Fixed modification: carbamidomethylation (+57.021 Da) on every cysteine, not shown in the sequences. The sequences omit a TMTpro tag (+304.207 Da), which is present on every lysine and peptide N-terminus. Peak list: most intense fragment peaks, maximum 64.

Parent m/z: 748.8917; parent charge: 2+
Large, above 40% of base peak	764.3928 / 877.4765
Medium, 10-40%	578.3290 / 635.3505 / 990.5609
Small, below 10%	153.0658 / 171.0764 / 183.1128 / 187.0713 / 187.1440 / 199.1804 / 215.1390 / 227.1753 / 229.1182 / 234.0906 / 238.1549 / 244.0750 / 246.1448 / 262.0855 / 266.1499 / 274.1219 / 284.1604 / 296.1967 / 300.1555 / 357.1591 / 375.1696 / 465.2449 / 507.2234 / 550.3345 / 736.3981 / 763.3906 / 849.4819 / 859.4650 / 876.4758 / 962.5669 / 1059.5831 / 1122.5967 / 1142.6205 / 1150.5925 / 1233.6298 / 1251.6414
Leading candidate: CLGELICTLN (prob. 99%)
Mods: only the fixed ones | Calculated mass: 1495.7699 Da | Mass error: -0.7 ppm | Share of listed intensity explained: 92% | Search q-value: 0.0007 | Specificity: one end was not made by the enzyme | Residues whose order the peaks leave open: L9-N10
Fragment ions: {"b4": 764.3928, "b5": 877.4765, "b6": 990.5609, "b3": 635.3505, "b2": 578.3290, "b1": 465.2449, "int(TL-CO)": 187.1440, "a5": 849.4819, "int(CT-H2O)": 244.0750, "y2": 246.1448, "a4": 736.3981, "int(ICT-H2O)": 357.1591, "int(CT)": 262.0855, "b8-H2O": 1233.6298, "int(TL)": 215.1390, "int(GE)": 187.0713, "b7": 1150.5925, "a6": 962.5669, "int(CT-CO)": 234.0906, "int(ICT)": 375.1696, "y2-NH3": 229.1182, "a7": 1122.5967, "b5-H2O": 859.4650, "int(LGE)": 300.1555, "int(LI-CO)": 199.1804, "y4": 507.2234, "int(IC)": 274.1219, "a2": 550.3345, "b8": 1251.6414, "int(LI)": 227.1753}

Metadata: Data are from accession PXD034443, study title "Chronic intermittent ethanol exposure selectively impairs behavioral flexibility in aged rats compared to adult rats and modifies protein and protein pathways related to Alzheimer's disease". organism=Rattus norvegicus. The sample: material: hippocampus; time: aged (70 weeks old at start); tmt mix: ethanol gavage and water gavage rats; fraction: 6. Protease for the digest: trypsin. The mass spectrometer used for acquisition was Q Exactive HF.